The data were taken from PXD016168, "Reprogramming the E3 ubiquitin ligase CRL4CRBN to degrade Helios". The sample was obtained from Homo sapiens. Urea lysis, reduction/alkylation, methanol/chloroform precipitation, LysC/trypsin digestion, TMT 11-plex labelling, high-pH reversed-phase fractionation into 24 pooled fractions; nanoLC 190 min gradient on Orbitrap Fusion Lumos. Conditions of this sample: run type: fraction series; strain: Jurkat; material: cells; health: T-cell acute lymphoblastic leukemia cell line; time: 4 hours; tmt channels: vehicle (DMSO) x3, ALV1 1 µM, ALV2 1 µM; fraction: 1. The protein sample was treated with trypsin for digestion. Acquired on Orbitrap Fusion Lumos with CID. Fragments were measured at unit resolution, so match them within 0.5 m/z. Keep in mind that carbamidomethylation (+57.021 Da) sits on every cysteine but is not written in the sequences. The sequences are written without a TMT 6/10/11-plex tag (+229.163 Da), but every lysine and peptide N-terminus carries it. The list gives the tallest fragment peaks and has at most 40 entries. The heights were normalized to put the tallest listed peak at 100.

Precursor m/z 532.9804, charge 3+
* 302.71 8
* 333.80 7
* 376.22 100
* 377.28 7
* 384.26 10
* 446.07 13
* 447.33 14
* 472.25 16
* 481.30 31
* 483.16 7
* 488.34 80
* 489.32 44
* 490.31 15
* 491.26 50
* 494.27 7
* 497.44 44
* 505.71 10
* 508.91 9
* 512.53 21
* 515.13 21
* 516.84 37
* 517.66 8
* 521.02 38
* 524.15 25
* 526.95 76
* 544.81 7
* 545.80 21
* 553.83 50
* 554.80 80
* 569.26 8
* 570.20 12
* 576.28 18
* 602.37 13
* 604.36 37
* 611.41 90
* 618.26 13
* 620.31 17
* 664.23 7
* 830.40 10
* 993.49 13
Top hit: ELPPPSEEIK, probability 99%
Monoisotopic mass: 1595.9176 Da
Precursor mass error: +1.1 ppm
Explained intensity: 47%
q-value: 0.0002
Protein: THO complex subunit 1 (THOC1, Q96FV9)
Residues: 532-541
Taxon: Homo sapiens
Stretches of unproven order: P5-E7
Marked peaks:
  333.80 b4++
  376.22 y1
  377.28 y1 isotope
  472.25 b2
  481.30 b7-H2O++
  505.71 y7-H2O++
  515.13 y7++
  526.95 precursor-H2O+++
  545.80 b8-H2O++
  554.80 b8++
  569.26 b3
  602.37 b9-H2O++
  611.41 b9++
  618.26 y3
  620.31 y9++